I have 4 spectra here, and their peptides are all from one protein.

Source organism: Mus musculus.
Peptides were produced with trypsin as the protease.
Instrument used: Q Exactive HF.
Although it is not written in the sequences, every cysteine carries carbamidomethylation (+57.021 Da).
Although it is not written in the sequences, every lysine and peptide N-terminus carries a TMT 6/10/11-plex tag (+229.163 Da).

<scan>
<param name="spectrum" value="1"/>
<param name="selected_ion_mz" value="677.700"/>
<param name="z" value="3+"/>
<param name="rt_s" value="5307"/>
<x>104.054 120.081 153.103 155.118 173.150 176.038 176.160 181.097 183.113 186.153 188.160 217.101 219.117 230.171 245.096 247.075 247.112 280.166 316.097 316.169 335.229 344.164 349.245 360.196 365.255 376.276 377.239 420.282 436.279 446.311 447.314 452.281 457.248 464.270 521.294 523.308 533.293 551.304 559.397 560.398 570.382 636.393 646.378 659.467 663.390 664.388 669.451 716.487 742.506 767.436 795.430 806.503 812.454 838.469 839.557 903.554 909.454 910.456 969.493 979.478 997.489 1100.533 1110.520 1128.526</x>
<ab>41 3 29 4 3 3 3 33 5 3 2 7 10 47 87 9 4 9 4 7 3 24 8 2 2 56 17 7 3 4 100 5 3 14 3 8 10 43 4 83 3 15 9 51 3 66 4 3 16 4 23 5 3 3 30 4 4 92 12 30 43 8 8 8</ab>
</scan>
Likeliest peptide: FSSLMDSMPM(ox)VLAK (0.99)
Marked peaks:
immonium M	104.054
immonium F	120.081
internal-PM(ox)-CO	217.101
internal-M(ox)V-CO	219.117
tag ion	230.171
internal-PM(ox)	245.096
internal-MD	247.075
internal-M(ox)V	247.112
internal-PM(ox)V	344.164
a1	349.245
internal-M(ox)VL	360.196
y1	376.276
b1	377.239
y6-CH4SO²⁺	420.282
a2	436.279
y2	447.314
y6²⁺	452.281
internal-PM(ox)VL	457.248
b2	464.270
a3	523.308
b3-H2O	533.293
b3	551.304
y3	560.398
a4	636.393
b4-H2O	646.378
y4	659.467
b4	664.388
y5-CH4SO	742.506
a5	767.436
b5	795.430
y5	806.503
y6-CH4SO	839.557
y6	903.554
b6	910.456
a7	969.493
b7-H2O	979.478
b7	997.489
a8	1100.533
b8-H2O	1110.520
b8	1128.526

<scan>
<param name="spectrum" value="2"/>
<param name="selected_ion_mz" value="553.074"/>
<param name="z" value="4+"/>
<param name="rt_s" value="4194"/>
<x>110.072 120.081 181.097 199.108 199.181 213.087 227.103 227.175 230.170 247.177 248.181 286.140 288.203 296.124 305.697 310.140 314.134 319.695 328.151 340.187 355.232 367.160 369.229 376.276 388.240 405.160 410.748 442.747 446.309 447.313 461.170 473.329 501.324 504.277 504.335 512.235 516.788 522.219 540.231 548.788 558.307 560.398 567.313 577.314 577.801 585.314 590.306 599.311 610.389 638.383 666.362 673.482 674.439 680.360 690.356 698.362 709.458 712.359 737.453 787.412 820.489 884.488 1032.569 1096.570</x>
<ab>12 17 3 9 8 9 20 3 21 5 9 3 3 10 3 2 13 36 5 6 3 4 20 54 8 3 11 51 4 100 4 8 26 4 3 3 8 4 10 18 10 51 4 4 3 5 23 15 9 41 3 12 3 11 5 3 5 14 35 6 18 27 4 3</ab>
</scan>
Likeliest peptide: ASIHVM(ox)PDTPEILLAK (0.99)
Marked peaks:
immonium H	110.072
internal-TP-H2O	181.097
internal-TP	199.108
internal-IL-CO	199.181
internal-PD	213.087
internal-PE	227.103
internal-IL	227.175
tag ion	230.170
internal-PDT-H2O	296.124
internal-TPE-H2O	310.140
internal-PDT	314.134
b4²⁺	319.695
internal-TPE	328.151
internal-PEI	340.187
b5²⁺	369.229
y1	376.276
b2	388.240
b6²⁺	442.747
y2	447.313
internal-M(ox)PDT	461.170
a3	473.329
b3	501.324
internal-PDTPE	540.231
b8²⁺	548.788
y3	560.398
b9-H2O²⁺	590.306
b9²⁺	599.311
a4	610.389
b4	638.383
y4	673.482
a5	709.458
b11²⁺	712.359
b5	737.453
b6-CH4SO	820.489
b6	884.488
b8-CH4SO	1032.569
b8	1096.570

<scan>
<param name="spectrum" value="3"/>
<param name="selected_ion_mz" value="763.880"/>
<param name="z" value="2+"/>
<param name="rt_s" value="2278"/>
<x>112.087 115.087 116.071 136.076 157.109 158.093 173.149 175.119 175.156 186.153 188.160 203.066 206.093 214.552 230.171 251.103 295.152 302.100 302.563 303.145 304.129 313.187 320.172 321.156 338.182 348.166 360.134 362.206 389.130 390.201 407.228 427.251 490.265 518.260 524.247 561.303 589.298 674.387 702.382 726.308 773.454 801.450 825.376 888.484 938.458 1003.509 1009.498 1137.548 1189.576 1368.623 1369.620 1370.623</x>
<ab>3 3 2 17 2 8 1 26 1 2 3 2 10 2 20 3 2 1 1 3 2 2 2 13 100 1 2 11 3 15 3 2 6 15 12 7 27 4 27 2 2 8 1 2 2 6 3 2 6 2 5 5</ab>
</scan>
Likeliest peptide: CQALVSDADYR (0.99)
Marked peaks:
immonium R-NH3	112.087
immonium Y	136.076
y1-H2O	157.109
y1-NH3	158.093
y1	175.119
internal-SD	203.066
tag ion	230.171
internal-DAD	302.100
internal-QAL	313.187
y2-H2O	320.172
y2-NH3	321.156
y2	338.182
a1	362.206
internal-SDAD	389.130
b1	390.201
a2	490.265
b2	518.260
y4	524.247
a3	561.303
b3	589.298
a4	674.387
b4	702.382
y6	726.308
a5	773.454
b5	801.450
y7	825.376
b6	888.484
y8	938.458
b7	1003.509
y9	1009.498
y10	1137.548
b9	1189.576

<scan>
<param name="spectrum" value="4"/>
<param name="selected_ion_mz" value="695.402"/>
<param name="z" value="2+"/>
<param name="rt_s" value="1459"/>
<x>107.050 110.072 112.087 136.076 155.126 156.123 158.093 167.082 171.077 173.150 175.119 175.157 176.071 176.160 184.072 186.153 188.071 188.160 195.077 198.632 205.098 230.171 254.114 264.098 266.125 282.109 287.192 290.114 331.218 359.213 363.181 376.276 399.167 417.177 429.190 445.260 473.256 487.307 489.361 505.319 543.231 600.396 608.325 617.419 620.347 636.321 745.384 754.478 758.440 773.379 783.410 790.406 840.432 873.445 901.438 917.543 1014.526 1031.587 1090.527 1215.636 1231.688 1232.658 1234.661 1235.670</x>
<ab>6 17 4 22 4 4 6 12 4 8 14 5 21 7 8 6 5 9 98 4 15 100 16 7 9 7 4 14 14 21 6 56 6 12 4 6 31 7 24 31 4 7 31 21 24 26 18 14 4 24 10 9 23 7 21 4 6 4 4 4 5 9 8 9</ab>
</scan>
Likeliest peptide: ENYHQIK (0.99)
Marked peaks:
immonium H	110.072
immonium Y	136.076
tag ion	230.171
a1	331.218
b1	359.213
y1	376.276
internal-YHQ	429.190
a2	445.260
b2	473.256
y2	489.361
internal-NYHQ	543.231
y3-NH3	600.396
a3	608.325
y3	617.419
b3	636.321
a4	745.384
y4	754.478
b4	773.379
a5	873.445
b5	901.438
y5	917.543
b6	1014.526
y6	1031.587

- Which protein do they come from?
  Nebulin (Neb, A0A571BF58).